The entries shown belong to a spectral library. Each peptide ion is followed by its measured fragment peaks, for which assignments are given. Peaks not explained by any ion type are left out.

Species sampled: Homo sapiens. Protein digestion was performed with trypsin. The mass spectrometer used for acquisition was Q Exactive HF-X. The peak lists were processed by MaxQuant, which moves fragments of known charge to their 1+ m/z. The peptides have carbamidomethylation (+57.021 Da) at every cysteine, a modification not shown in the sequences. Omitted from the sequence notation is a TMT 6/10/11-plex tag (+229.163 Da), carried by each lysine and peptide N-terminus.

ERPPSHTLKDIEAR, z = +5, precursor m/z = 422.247
[110.07,887] (immonium H)
[158.09,111] (y(1)-NH3)
[175.12,263] (y(1))
[230.17,869] (whole tag)
[246.16,566] (y(2))
[375.20,267] (y(3))
[515.32,157] (b(2))
[586.38,123] (internal LKD)
[603.31,159] (y(5))
[768.46,462] (a(5))
[796.45,315] (b(5))
[905.52,1000] (a(6))
[933.51,682] (b(6))
[960.57,515] (y(6))
[1006.56,209] (a(7))
[1016.55,266] (b(7)-H2O)
[1034.56,172] (b(7))
[1073.65,280] (y(7))
[1174.70,135] (y(8))
[1601.92,403] (b(10)-H2O)
[1619.93,311] (b(10))
Assignment confidence: 99%

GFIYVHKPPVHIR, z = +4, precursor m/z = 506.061
[110.07,620] (immonium H)
[120.08,52] (immonium F)
[136.08,402] (immonium Y)
[175.12,154] (y(1))
[223.16,28] (internal HI-CO)
[230.17,1000] (whole tag)
[237.14,34] (internal VH)
[251.15,36] (internal HI)
[287.20,105] (b(1))
[334.19,45] (internal PVH)
[406.27,105] (a(2))
[408.24,47] (y(3)-NH3)
[425.26,73] (y(3))
[431.24,80] (internal PPVH)
[434.26,339] (b(2))
[495.33,53] (internal HK)
[519.35,106] (a(3))
[524.33,42] (y(4))
[544.33,39] (internal PPVHI)
[547.35,469] (b(3))
[604.36,28] (y(5)-NH3)
[621.38,289] (y(5))
[682.41,83] (a(4))
[701.41,71] (y(6)-NH3)
[710.41,461] (b(4))
[718.44,488] (y(6))
[781.48,40] (a(5))
[809.48,187] (b(5))
[1075.70,164] (y(7))
[1212.76,98] (y(8))
[1275.80,33] (a(7))
[1303.80,31] (b(7))
Assignment confidence: 99%

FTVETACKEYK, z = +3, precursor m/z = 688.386
[102.06,61] (immonium E)
[120.08,46] (immonium F)
[230.17,1000] (whole tag)
[349.24,132] (a(1))
[376.28,201] (y(1))
[377.24,194] (b(1))
[478.29,152] (b(2))
[539.34,147] (y(2))
[577.36,78] (b(3))
[668.38,117] (y(3))
[706.40,125] (b(4))
[807.45,58] (b(5))
[1185.67,56] (y(5))
[1256.71,69] (y(6))
[1395.77,46] (b(8))
[1585.87,66] (y(9))
Assignment confidence: 99%